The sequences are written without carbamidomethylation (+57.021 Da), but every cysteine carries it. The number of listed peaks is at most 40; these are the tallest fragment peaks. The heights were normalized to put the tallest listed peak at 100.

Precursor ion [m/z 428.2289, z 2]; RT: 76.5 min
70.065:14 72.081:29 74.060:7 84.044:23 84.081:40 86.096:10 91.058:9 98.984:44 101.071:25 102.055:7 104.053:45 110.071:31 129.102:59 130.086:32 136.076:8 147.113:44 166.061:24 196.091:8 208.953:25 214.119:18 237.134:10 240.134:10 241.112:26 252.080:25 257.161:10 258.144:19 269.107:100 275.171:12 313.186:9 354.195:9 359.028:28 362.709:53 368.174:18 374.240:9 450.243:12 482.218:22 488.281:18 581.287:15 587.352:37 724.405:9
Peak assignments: 72.081 = Imm-V | 84.044 = Imm-Q-NH3 | 84.081 = Imm-K-NH3 | 101.071 = Imm-Q | 104.053 = Imm-M | 110.071 = Imm-H | 129.102 = y1-H2O | 130.086 = y1-NH3 | 147.113 = y1 | 214.119 = VN internal | 237.134 = HV internal | 241.112 = a2 | 257.161 = y2-H2O | 258.144 = y2-NH3 | 269.107 = b2 | 275.171 = y2 | 313.186 = VNV internal | 354.195 = y6-NH3++ | 362.709 = y6++ | 368.174 = b3 | 374.240 = y3 | 450.243 = HVNV internal | 482.218 = b4 | 488.281 = y4 | 581.287 = b5 | 587.352 = y5 | 724.405 = y6
Rank 1: MHVNVQK 0.99
Modifications: none
Chemical formula: C36H62N12O10S
Calculated mass: 854.4433 Da
Precursor mass error: -0.0 ppm
Share of listed intensity explained: 77%
Backbone bonds with an ion: 6 of 6
Species: Helicobacter pylori
Observed mass: 854.443 Da
Order not fixed by the main ion series: none

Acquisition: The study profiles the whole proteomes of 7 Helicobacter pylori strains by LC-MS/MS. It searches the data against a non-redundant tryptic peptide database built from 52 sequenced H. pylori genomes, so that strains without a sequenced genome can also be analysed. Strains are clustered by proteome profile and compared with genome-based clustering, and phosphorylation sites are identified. Proteolysis: trypsin.